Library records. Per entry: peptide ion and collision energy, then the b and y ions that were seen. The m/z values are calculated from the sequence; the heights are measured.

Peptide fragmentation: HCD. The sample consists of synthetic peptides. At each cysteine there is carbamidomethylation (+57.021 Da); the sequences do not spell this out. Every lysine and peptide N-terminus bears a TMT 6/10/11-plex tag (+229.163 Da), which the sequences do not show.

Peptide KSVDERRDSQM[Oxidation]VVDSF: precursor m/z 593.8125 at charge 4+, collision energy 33
166.086	0.31 (y1)
253.118	0.17 (y2)
294.218	0.02 (b1++)
368.145	0.01 (y3)
387.268	0.01 (b3++)
391.905	0.01 (b6+++)
443.938	0.02 (b7+++)
444.781	1.00 (b4++)
482.281	0.10 (b8+++)
509.303	0.04 (b5++)
511.291	0.02 (b9+++)
553.977	0.04 (b10+++)
587.353	0.02 (b6++)
602.989	0.10 (b11+++)
636.012	0.07 (b12+++)
669.035	0.08 (b13+++)
678.322	0.01 (y11++)
707.377	0.23 (b14+++)
722.917	0.01 (b8++)
736.388	0.08 (b15+++)
742.844	0.13 (y12++)
888.555	0.07 (b4)

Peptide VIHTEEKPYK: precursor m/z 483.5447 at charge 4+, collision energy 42
290.194	0.22 (b3++)
318.700	0.09 (y3++)
329.239	0.79 (b1)
340.718	0.15 (b4++)
376.276	0.43 (y1)
405.240	0.07 (b5++)
442.323	1.00 (b2)
497.328	0.16 (y4++)
539.339	0.22 (y2)
561.850	0.13 (y5++)
579.382	0.11 (b3)
626.371	0.17 (y6++)
636.392	0.54 (y3)
676.895	0.17 (y7++)
809.472	0.04 (b5)
938.514	0.02 (b6)

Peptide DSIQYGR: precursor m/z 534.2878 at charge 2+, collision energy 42
175.119	0.85 (y1)
232.140	0.17 (y2)
345.197	0.53 (b1)
395.204	0.19 (y3)
432.229	0.92 (b2)
523.262	0.16 (y4)
545.313	1.00 (b3)
636.346	0.11 (y5)
673.372	0.84 (b4)
723.378	1.00 (y6)
836.435	0.09 (b5)

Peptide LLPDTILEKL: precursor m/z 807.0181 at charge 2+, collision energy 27
343.254	0.36 (b1)
456.338	1.00 (b2)
489.360	0.14 (y2)
618.402	0.07 (y3)
635.895	0.06 (y9++)
668.418	0.34 (b4)
731.486	0.06 (y4)
741.471	0.25 (b9++)
882.550	0.05 (b6)
945.618	0.26 (y6)
995.634	0.06 (b7)
1124.676	0.08 (b8)
1157.698	0.54 (y8)
1270.782	0.11 (y9)